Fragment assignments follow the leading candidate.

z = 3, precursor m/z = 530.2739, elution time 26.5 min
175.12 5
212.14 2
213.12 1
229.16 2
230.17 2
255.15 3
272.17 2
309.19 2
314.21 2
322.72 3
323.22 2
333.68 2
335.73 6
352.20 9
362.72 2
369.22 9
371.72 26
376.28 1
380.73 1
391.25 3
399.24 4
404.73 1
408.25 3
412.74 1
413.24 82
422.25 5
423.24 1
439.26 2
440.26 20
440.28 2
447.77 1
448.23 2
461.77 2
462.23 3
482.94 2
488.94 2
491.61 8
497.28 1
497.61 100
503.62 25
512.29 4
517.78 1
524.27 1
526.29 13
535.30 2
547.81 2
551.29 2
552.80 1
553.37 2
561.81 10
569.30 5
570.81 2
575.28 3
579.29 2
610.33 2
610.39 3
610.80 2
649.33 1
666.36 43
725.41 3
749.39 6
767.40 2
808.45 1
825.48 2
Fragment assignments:
m/z 497.61: precursor-H3PO4³⁺
m/z 413.24: b(6)-H3PO4²⁺
m/z 666.36: y(6)
m/z 371.72: b(5)²⁺
m/z 440.26: y(4)
m/z 526.29: b(8)-H3PO4²⁺
m/z 561.81: b(9)-H3PO4²⁺
m/z 352.20: y(3)-NH3
m/z 369.22: y(3)
m/z 749.39: y(7)-H3PO4
m/z 569.30: y(5)
m/z 422.25: y(4)-H2O
m/z 175.12: y(1)
m/z 725.41: b(5)-NH3
m/z 610.39: b(4)-NH3
m/z 255.15: y(2)-NH3
m/z 575.28: b(8)²⁺
m/z 462.23: b(6)²⁺
m/z 333.68: y(6)²⁺
m/z 314.21: b(4)²⁺
m/z 230.17: tag ion
m/z 610.80: b(9)²⁺
m/z 440.28: b(2)-NH3
m/z 553.37: b(3)-NH3
m/z 229.16: b(2)²⁺
m/z 461.77: b(7)-H3PO4²⁺
m/z 551.29: y(5)-H2O
m/z 825.48: b(6)-H3PO4
m/z 362.72: b(5)-H2O²⁺
m/z 610.33: b(10)-H3PO4²⁺
m/z 272.17: y(2)
m/z 649.33: y(6)-NH3
m/z 524.27: precursor-H2O³⁺
m/z 423.24: y(4)-NH3
Shortlist:
1) [TMT6plex]-ARLGDT[Phospho]PEAPPR (99%)
Error: +1.6 ppm
Intensity explained: 80%
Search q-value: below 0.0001
Protein match: EH domain-binding protein 1-like protein 1 (Ehbp1l1, Q99MS7)
Residues: 443-454
Protein's organism: Mus musculus
Measured neutral mass: 1587.800 Da

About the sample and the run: Material from Mus musculus was analysed. Experimental condition: strain: C57BL/6J; material: quadriceps muscle; extract: TiO2 phosphopeptide enrichment (acetyl-lysine flow-through); sex: male; mixed groups: young, aged, aged + Corylin, pooled reference. Protease used: trypsin. These spectra were measured on Orbitrap Fusion Lumos.